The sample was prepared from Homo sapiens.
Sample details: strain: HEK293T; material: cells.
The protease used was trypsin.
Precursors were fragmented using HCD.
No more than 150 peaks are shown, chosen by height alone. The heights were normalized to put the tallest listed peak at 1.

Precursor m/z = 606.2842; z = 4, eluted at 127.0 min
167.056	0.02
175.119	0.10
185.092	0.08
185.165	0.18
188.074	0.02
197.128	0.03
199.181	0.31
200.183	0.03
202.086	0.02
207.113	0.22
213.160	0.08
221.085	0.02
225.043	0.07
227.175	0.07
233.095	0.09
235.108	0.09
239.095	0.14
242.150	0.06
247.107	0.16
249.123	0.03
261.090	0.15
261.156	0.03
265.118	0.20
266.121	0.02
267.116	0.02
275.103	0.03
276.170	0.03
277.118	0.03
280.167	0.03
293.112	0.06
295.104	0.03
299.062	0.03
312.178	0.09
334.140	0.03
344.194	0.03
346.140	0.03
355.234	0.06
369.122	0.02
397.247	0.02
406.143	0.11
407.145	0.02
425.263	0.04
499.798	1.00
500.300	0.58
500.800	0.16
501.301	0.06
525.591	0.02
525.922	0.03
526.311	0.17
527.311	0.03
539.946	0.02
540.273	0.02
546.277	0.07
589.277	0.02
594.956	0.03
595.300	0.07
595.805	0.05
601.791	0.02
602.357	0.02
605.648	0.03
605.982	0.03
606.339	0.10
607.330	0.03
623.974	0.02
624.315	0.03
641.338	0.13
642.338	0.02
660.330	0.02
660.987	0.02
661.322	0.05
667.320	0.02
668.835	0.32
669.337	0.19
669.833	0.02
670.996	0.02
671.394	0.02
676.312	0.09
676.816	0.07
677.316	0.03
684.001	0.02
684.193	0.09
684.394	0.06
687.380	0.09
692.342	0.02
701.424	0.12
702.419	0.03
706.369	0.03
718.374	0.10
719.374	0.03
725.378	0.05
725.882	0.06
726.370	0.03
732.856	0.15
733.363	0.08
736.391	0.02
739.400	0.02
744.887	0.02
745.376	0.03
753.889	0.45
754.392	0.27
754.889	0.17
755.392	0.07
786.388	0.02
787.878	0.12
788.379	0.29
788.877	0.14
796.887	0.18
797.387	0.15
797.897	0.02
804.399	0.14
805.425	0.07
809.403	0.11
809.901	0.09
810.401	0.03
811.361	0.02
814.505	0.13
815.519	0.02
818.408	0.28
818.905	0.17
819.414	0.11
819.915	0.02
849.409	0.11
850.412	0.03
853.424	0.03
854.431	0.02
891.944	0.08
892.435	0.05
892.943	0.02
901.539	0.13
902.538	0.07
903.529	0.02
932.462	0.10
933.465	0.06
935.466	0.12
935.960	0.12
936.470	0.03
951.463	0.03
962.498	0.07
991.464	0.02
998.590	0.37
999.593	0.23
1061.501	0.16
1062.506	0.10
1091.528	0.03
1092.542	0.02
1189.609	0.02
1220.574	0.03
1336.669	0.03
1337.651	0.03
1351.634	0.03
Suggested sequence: EYMESFEGIFKEQYDTIHR 0.99
Mods: none; Molecular formula: C109H156N26O35S; Mass error: +5.4 ppm; Protein's organism: Homo sapiens
Ion assignments:
175.119	y1
265.118	a2
266.121	a2 iso1
275.103	b2-H2O
293.112	b2
312.178	y2
334.140	internal-FEG
406.143	b3-H2O
407.145	b3-H2O iso1
425.263	y3
526.311	y4
527.311	y4 iso1
594.956	y14 3+
595.300	y9 2+
595.805	y9 2+ iso1
623.974	y15 3+
624.315	y5-NH3
641.338	y5
642.338	y5 iso1
660.330	y10-NH3 2+
668.835	y10 2+
669.337	y10 2+ iso1
669.833	y10 2+ iso2
725.378	y11 2+
725.882	y11 2+ iso1
744.887	y12-H2O 2+
745.376	y12-NH3 2+
753.889	y12 2+
754.392	y12 2+ iso1
754.889	y12 2+ iso2
755.392	y12 2+ iso3
786.388	y6-H2O
804.399	y6
809.403	y13-H2O 2+
809.901	y13-H2O 2+ iso1
810.401	y13-H2O 2+ iso2
818.408	y13 2+
818.905	y13 2+ iso1
819.414	y13 2+ iso2
819.915	y13 2+ iso3
891.944	y14 2+
932.462	y7
933.465	y7 iso1
935.466	y15 2+
935.960	y15 2+ iso1
991.464	y16-NH3 2+
1061.501	y8
1062.506	y8 iso1
1189.609	y9
1336.669	y10